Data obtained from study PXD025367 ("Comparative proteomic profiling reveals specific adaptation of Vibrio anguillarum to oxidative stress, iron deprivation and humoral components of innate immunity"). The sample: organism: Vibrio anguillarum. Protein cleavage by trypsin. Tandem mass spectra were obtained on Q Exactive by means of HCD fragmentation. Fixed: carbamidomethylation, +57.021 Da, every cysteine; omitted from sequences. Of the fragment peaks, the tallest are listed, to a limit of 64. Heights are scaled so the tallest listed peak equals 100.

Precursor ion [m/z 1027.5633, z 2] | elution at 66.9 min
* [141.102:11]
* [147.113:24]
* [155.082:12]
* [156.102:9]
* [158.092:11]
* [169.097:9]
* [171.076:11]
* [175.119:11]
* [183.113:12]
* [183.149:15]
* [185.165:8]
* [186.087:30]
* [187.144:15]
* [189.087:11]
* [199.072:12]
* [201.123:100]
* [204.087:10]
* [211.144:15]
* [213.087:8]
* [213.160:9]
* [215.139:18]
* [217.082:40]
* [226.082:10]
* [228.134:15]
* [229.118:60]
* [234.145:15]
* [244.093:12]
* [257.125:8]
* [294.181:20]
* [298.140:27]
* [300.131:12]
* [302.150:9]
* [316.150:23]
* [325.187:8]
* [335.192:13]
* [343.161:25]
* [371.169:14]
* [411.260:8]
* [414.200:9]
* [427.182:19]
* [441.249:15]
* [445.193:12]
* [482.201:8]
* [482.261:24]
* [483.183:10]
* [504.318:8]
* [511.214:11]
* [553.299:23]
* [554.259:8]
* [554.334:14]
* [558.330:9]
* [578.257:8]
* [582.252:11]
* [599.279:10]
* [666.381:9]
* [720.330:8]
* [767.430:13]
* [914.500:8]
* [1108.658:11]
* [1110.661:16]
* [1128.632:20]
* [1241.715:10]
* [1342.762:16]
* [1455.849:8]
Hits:
1. VENANALTITLFTLAFTSK [0.99]
Formula: C94H152N22O29 | Matched intensity: 56% | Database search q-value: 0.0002 | Precursor neutral mass: 2053.112 Da
Matched peaks: 201.12 [a2], 229.12 [b2], 186.09 [int(NA)], 343.16 [b3], 147.11 [y1], 482.26 [y4], 553.30 [y5], 1128.63 [y10], 215.14 [int(LT)], 1342.76 [y12], 187.14 [int(LT-CO)], 234.15 [y2], 371.17 [int(NANA)], 767.43 [y7], 335.19 [y3], 244.09 [int(EN)], 300.13 [int(NAN)], 158.09 [int(NA-CO)], 189.09 [int(TS)], 171.08 [int(TS-H2O)], 582.25 [b6-NH3], 511.21 [b5-NH3], 226.08 [int(EN-H2O)], 1241.72 [y11], 599.28 [b6], 414.20 [b4], 666.38 [y6], 914.50 [y8], 257.13 [int(ANA)], 1455.85 [y13]